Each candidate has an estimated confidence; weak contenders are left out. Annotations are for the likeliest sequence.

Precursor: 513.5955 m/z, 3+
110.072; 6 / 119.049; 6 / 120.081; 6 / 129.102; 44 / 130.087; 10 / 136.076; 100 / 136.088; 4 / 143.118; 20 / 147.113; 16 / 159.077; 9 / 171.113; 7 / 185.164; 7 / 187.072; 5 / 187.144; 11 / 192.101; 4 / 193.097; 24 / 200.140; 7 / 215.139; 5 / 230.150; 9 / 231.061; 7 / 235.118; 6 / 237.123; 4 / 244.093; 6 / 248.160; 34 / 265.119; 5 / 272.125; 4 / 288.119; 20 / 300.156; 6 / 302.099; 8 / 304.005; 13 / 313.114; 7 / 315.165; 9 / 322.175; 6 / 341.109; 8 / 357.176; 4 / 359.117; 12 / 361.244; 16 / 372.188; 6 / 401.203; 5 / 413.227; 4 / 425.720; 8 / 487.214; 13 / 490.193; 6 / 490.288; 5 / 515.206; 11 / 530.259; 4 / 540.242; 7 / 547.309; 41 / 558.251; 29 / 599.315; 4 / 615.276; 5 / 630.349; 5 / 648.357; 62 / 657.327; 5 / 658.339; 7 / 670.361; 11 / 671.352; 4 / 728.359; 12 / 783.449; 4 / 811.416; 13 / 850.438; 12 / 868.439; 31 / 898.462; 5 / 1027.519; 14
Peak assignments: 147.113: y1 +K, 248.160: y2 +T, 361.244: y3 +I, 490.288: y4 +E, 547.309: y5 +G, 648.357: y6 +T, 811.416: y7 +Y, 868.439: y8 +G, 200.140: b2 +AK, 315.165: b3 +D, 487.214: b5 +N(+0.98)G, 558.251: b6 +A, 728.359: b8 +LG, 129.102: y1-H2O, 130.087: y1-NH3, 230.150: y2-H2O, 630.349: y6-H2O, 850.438: y8-H2O, 425.720: y8-H2O++, 540.242: b6-H2O, 530.259: a6, 143.118: int. LG-CO, 159.077: int. TG, 171.113: int. LG, 187.072: int. GE, 187.144: int. IT-CO, 215.139: int. IT, 231.061: int. DN(+0.98), 237.123: int. YT-CO, 244.093: int. N(+0.98)GA, 265.119: int. YT, 288.119: int. TGE, 300.156: int. GEI, 357.176: int. N(+0.98)GAL, 359.117: int. DN(+0.98)GA, 401.203: int. TGEI, 136.076: immonium Y
Top hit: AKDN(+0.98)GALGYTGEITK (strong)
Modified residues: deamidation on N4; Elemental formula: C66H107N17O25; Intensity explained: 76%; Cleavages seen: 12 of 14; Observed mass: 1537.765 Da

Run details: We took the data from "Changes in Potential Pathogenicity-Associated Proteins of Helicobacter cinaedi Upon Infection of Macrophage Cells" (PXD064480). The sample comes from Helicobacter cinaedi CCUG 18818 = ATCC BAA-847. Sample conditions: strain: ATCC BAA-847. The digest was prepared with trypsin. Spectrometer: Q Exactive HF.